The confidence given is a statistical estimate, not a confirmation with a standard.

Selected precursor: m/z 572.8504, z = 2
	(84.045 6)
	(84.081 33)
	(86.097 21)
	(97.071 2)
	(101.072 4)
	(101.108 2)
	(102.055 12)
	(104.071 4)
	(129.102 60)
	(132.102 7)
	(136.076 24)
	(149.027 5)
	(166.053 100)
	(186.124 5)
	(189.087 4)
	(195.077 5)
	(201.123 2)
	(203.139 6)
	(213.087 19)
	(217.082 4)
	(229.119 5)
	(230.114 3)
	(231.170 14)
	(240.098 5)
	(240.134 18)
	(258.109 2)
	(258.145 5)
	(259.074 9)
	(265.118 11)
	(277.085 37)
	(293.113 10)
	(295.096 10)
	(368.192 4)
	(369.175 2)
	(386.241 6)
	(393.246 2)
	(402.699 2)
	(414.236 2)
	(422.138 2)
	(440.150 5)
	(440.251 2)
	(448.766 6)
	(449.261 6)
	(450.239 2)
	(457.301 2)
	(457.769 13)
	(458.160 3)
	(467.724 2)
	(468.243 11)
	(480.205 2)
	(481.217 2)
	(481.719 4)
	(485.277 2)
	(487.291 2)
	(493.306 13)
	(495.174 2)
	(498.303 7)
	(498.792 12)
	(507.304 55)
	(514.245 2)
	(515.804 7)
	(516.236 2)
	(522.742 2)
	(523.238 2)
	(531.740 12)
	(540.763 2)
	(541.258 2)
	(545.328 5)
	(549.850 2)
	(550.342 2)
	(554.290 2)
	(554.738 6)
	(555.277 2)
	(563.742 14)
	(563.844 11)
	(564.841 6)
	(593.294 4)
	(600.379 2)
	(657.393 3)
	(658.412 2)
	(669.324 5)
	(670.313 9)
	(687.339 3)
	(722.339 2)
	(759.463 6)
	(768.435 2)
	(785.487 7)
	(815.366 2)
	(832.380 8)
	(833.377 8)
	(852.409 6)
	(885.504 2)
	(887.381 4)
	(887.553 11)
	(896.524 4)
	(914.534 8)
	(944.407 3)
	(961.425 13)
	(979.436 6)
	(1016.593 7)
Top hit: KEKTLGKEVL
Probability: 0.99
Also possible: -
Modifications: none; Precursor error: -0.1 ppm; Intensity explained: 35%; Bond coverage: 9 of 9; Source protein: Gamma-taxilin (TXLNG, Q9NUQ3)
Assigned peaks: {"y1": 132.102, "y2": 231.170, "y5": 545.328, "y6": 658.412, "y7": 759.463, "y8": 887.553, "y9": 1016.593, "b2": 258.145, "b3": 386.241, "b4": 487.291, "b5": 600.379, "b6": 657.393, "b7": 785.487, "b7²⁺": 393.246, "b8": 914.534, "b8²⁺": 457.769, "b9²⁺": 507.304, "b2-H2O": 240.134, "b8-H2O": 896.524, "b8-H2O²⁺": 448.766, "b8-NH3²⁺": 449.261, "b9-H2O²⁺": 498.303, "b9-NH3²⁺": 498.792, "a1": 101.108, "precursor-H2O²⁺": 563.844, "internal GKEV": 414.236, "E-H2O immonium": 84.045, "K-NH3 immonium": 84.081, "L/I immonium": 86.097, "E immonium": 102.055}

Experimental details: This sample is of Homo sapiens origin. The sample: strain: HMy2.C1R transfected with HLA-B*40:02; material: B lymphoblastoid cells; extract: HLA class I-bound peptides (W6/32 immunoaffinity, acid elution). The workflow contained no protease digestion step. MS/MS on Q Exactive, fragmentation by HCD.